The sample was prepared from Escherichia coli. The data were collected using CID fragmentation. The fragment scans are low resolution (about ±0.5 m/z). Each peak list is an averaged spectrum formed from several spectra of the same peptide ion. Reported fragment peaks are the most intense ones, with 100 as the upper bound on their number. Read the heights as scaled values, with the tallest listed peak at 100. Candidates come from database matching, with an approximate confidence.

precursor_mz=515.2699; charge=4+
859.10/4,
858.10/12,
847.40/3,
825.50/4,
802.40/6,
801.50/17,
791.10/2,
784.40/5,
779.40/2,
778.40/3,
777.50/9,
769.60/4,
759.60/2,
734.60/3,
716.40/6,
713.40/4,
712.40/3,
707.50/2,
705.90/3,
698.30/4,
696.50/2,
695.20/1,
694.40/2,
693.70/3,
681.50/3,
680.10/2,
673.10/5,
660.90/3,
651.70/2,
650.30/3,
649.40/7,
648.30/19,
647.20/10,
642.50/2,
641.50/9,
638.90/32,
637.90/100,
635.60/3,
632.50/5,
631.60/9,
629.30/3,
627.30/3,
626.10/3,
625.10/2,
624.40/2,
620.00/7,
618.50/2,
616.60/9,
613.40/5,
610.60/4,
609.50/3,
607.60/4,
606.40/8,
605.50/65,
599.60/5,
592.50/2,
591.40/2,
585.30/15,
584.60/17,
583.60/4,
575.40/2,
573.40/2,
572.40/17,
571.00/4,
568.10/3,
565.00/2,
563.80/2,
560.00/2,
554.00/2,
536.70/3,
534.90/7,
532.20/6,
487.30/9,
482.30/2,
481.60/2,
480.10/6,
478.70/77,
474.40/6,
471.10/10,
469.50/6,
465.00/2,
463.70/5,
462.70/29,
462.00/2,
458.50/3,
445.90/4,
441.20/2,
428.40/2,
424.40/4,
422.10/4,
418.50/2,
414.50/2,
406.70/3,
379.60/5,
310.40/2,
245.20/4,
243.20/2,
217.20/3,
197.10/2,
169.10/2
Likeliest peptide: FPVISEDKDHIEGILM[Oxidation]AK
Match probability: 99%
Intensity explained: 52%
Bond coverage: 9 of 17
Ion assignments:
637.90,y17^3+
478.70,y4
605.50,y16^3+
462.70,y12^3+
648.30,y6
801.50,y14^2+
584.60,b10^2+
858.10,y15^2+
471.10,b12^3+
641.50,b11^2+
777.50,y7
649.40,y6 isotope
245.20,b2
217.20,a2
778.40,y7 isotope